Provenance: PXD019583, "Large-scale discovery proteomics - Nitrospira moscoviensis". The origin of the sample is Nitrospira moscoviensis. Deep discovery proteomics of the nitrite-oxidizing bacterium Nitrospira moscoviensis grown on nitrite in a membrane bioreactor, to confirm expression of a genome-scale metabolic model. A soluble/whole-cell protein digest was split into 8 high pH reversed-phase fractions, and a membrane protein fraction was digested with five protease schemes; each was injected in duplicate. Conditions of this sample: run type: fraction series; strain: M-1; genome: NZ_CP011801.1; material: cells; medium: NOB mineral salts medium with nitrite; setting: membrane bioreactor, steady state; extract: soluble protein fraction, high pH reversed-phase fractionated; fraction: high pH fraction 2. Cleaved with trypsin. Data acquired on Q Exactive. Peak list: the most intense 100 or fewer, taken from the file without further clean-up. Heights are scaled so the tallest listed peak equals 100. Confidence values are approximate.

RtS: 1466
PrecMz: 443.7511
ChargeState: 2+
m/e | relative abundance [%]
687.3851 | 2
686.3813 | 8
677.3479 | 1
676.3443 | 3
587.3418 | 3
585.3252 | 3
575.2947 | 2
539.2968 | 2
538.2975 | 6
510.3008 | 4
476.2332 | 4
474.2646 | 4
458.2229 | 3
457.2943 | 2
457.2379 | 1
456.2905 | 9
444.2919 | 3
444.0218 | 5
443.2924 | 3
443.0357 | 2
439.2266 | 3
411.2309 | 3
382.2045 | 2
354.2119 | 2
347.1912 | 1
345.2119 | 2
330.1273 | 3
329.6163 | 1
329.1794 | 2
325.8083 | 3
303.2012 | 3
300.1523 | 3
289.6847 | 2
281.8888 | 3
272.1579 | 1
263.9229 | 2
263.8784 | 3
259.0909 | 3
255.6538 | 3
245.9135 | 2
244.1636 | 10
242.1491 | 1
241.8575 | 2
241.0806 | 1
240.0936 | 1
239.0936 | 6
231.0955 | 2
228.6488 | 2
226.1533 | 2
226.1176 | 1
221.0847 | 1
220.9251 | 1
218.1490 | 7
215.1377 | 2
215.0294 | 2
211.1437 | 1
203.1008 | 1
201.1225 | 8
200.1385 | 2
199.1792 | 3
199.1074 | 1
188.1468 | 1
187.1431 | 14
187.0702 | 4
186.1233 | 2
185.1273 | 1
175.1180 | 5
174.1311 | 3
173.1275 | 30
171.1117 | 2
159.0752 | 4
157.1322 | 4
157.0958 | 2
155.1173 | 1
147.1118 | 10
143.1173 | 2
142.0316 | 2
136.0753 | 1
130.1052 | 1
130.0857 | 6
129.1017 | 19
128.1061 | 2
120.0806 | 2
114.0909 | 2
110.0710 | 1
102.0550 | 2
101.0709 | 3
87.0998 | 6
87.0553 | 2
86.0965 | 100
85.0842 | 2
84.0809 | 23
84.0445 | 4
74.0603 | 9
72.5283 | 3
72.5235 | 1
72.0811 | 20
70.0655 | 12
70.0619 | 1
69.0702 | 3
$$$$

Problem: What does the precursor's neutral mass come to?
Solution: 885.488 Da. Working: subtract the proton mass 1.00728 from the m/z, then multiply by 2.

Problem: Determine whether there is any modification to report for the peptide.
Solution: No, nothing to report.

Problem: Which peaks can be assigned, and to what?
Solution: 86.0965 (imm(L/I)), 173.1275 (a2), 70.0655 (imm(P)), 456.2905 (y4), 74.0603 (imm(T)), 686.3813 (y6), 201.1225 (b2), 87.0998 (imm(L/I) 13C), 175.1180 (y1), 84.0445 (imm(E-H2O)), 174.1311 (a2 13C), 457.2943 (y4 13C), 102.0550 (imm(E)), 228.6488 (y4 2+), 687.3851 (y6 13C)

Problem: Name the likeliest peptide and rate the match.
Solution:
* SITEPIAR (90%)

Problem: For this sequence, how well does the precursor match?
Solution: The expected m/z is 443.7533, making the error -4.9 ppm.

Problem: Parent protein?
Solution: histidine kinase (NITMOv2_4036, A0A0K2GHJ7), residues 211 to 218.